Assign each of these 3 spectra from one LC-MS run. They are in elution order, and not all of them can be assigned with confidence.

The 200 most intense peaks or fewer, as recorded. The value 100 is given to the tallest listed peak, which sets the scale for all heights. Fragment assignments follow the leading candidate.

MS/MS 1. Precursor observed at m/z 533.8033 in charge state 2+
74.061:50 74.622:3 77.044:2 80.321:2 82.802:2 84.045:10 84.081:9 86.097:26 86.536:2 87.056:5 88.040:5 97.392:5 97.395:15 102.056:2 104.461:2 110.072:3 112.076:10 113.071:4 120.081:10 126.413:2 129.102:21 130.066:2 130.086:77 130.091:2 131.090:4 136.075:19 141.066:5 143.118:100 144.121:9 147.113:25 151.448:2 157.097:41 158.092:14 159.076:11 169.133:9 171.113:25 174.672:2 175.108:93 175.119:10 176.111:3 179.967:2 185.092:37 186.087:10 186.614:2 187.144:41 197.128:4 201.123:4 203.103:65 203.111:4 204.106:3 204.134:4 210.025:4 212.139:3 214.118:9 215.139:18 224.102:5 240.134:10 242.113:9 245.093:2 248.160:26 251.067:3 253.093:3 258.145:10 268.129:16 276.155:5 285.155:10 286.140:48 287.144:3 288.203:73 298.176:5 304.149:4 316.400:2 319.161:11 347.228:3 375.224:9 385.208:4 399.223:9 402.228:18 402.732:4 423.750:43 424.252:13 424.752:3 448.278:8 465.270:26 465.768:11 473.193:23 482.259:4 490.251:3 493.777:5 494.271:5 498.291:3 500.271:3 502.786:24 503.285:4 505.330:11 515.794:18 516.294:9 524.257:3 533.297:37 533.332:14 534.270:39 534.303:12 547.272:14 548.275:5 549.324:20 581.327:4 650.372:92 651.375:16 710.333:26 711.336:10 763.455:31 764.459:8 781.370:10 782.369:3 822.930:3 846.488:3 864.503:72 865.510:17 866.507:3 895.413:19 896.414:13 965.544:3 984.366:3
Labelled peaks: 147.113 y1; 347.228 y3; 448.278 y4; 549.324 y5; 650.372 y6; 965.544 y9; 215.139 b2; 129.102 y1-H2O; 130.086 y1-NH3; 197.128 b2-H2O; 298.176 b3-H2O; 399.223 b4-H2O; 500.271 b5-H2O; 74.061 a1; 187.144 a2; 286.140 int. TTT-H2O; 304.149 int. TTT; 84.081 immonium K-NH3; 86.097 immonium L/I; 131.090 y1-NH3 iso1; 287.144 int. TTT-H2O iso1; 651.375 y6 iso1
Proposed peptide: TLTTTTTTVK
Chance of being right: 95%
Alternatives: none in contention

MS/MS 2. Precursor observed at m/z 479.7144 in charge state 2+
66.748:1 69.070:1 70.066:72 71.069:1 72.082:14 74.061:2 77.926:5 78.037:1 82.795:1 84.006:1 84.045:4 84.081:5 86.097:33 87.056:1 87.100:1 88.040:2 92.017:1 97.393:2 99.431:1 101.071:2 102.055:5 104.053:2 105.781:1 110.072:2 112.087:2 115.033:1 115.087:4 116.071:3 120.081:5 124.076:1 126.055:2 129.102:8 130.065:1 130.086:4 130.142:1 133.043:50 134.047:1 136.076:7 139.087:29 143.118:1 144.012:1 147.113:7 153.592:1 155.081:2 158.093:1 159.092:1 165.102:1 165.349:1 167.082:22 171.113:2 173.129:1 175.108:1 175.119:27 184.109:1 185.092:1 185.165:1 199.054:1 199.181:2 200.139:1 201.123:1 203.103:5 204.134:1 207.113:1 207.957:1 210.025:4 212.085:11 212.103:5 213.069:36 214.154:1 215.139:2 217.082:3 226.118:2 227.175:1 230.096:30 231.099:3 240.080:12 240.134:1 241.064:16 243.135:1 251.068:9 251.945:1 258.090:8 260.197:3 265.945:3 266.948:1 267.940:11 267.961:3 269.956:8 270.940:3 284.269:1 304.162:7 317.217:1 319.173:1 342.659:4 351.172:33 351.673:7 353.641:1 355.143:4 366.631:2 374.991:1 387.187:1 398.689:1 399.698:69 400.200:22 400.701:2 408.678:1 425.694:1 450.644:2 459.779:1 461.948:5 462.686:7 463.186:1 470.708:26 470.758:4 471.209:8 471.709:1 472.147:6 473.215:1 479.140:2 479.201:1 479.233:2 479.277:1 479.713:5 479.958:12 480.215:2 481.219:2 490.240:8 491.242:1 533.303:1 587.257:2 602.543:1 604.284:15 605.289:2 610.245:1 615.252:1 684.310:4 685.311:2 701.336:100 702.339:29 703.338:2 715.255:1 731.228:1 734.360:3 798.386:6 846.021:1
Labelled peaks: 175.119 y1; 604.284 y5; 701.336 y6; 351.172 y6++; 798.386 y7; 399.698 y7++; 258.090 b2; 355.143 b3; 158.093 y1-NH3; 587.257 y5-NH3; 684.310 y6-NH3; 342.659 y6-NH3++; 240.080 b2-H2O; 133.043 a1; 230.096 a2; 470.708 parent-H2O++; 479.713 parent++; 70.066 immonium P; 74.061 immonium T; 112.087 immonium R-NH3; 71.069 immonium P iso1; 134.047 a1 iso1; 231.099 a2 iso1; 351.673 y6++ iso1; 400.200 y7++ iso1; 400.701 y7++ iso2; 471.209 parent-H2O++ iso1; 471.709 parent-H2O++ iso2; 480.215 parent++ iso1; 605.289 y5 iso1; 685.311 y6-NH3 iso1; 702.339 y6 iso1; 703.338 y6 iso2
Proposed peptide: C(+57.02)PPPC(+57.02)TAR
Chance of being right: 40%
Alternatives: none in contention

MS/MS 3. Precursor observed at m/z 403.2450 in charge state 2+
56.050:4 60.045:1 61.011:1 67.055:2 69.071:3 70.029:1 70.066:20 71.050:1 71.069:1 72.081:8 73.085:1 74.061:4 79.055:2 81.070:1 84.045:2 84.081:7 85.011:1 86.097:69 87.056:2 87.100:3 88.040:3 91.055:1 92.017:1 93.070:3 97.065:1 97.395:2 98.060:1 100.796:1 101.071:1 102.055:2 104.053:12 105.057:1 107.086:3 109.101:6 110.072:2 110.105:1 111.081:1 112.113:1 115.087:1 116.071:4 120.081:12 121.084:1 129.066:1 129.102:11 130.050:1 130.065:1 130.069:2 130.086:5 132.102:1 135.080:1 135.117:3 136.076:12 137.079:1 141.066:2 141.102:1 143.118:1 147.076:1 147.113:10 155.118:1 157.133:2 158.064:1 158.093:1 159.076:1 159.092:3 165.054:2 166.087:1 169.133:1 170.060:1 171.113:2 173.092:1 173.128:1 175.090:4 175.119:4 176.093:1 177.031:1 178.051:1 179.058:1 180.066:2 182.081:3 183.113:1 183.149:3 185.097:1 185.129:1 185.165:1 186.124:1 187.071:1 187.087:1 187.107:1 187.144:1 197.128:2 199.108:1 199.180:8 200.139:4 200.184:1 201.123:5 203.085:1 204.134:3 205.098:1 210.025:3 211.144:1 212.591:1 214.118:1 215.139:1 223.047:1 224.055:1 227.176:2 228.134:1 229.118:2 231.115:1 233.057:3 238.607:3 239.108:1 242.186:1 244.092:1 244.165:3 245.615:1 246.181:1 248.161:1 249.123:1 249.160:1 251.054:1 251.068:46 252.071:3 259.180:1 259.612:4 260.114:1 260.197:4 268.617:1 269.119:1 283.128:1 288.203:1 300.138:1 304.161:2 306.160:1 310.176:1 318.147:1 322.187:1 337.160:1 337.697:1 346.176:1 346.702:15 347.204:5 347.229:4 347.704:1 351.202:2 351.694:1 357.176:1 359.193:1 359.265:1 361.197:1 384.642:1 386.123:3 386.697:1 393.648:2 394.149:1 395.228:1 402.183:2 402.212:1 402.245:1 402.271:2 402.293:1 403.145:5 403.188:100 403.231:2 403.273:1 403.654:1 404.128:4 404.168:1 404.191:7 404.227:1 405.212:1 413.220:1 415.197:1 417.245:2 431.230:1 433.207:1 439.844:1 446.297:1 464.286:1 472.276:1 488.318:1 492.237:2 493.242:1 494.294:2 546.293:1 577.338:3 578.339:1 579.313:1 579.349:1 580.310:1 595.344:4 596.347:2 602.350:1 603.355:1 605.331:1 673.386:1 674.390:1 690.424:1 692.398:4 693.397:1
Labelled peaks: 147.113 y1; 260.197 y2; 347.229 y3; 494.294 y4; 595.344 y5; 692.398 y6; 346.702 y6++; 211.144 b2; 546.293 b5; 129.102 y1-H2O; 130.086 y1-NH3; 242.186 y2-H2O; 577.338 y5-H2O; 337.697 y6-H2O++; 183.149 a2; 346.176 int. PTF; 433.207 int. PTFS; 60.045 immonium S; 70.066 immonium P; 74.061 immonium T; 84.081 immonium K-NH3; 86.097 immonium L/I; 120.081 immonium F; 71.069 immonium P iso1; 87.100 immonium L/I iso1; 121.084 immonium F iso1; 347.204 y6++ iso1; 347.704 y6++ iso2; 578.339 y5-H2O iso1; 596.347 y5 iso1; 693.397 y6 iso1
Proposed peptide: LPTFSLK
Chance of being right: 90%
Alternatives: none in contention

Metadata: Proteolysis was carried out with trypsin. Acquired on Q Exactive with HCD.